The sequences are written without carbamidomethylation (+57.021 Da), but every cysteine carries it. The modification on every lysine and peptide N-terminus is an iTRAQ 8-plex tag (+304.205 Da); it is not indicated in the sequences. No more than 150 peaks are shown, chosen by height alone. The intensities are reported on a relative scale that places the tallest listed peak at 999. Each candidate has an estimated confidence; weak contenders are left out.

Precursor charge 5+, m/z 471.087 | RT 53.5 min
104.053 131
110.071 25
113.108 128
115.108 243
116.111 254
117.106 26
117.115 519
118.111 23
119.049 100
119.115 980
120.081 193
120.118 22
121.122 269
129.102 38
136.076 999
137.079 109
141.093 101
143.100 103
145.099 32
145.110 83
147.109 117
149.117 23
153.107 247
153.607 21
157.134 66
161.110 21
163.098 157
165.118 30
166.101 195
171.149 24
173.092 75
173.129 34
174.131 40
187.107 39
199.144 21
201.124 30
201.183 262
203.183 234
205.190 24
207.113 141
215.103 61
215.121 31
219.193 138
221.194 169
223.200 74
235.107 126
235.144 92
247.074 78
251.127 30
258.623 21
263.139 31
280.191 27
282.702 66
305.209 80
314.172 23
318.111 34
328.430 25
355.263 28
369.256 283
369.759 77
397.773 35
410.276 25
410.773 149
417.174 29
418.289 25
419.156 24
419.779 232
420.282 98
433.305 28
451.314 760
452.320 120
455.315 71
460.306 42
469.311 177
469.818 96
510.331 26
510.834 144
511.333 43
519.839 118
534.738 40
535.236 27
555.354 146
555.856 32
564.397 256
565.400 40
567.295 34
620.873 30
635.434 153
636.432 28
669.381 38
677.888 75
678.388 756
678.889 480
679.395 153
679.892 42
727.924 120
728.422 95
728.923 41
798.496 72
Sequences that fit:
  KTVTAMDVVYALK (99%)
PTMs: only the fixed ones; Intensity explained: 75%; Bond coverage: 12 of 12; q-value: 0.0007; Residues the ladder does not order: none
Peak annotations: 451.314: y1 | 564.397: y2 | 282.702: y2++ | 635.434: y3 | 798.496: y4 | 369.256: b1++ | 419.779: b2++ | 469.311: b3++ | 519.839: b4++ | 555.354: b5++ | 620.873: b6++ | 678.388: b7++ | 727.924: b8++ | 433.305: y1-H2O | 410.773: b2-H2O++ | 460.306: b3-H2O++ | 510.834: b4-H2O++ | 669.381: b7-H2O++ | 171.149: VV-CO internal | 173.092: TA internal | 187.107: DV-CO internal | 199.144: VV internal | 207.113: YA-CO internal | 215.103: DV internal | 235.107: YA internal | 235.144: VY-CO internal | 247.074: MD internal | 263.139: VY internal | 318.111: AMD internal | 417.174: AMDV internal | 419.156: TAMD internal | 104.053: immonium M | 136.076: immonium Y | 305.209: intact tag | 113.108: tag reporter | 115.108: tag reporter | 116.111: tag reporter | 117.106: tag reporter | 117.115: tag reporter | 118.111: tag reporter | 119.115: tag reporter | 120.118: tag reporter | 121.122: tag reporter | 137.079: immonium Y isotope | 369.759: b1++ isotope | 420.282: b2++ isotope | 452.320: y1 isotope | 511.333: b4-H2O++ isotope | 555.856: b5++ isotope | 565.400: y2 isotope | 636.432: y3 isotope | 678.889: b7++ isotope | 679.395: b7++ 2nd isotope | 679.892: b7++ 3rd isotope | 728.422: b8++ isotope | 728.923: b8++ 2nd isotope

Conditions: Digested with trypsin. The spectra were recorded on Q Exactive.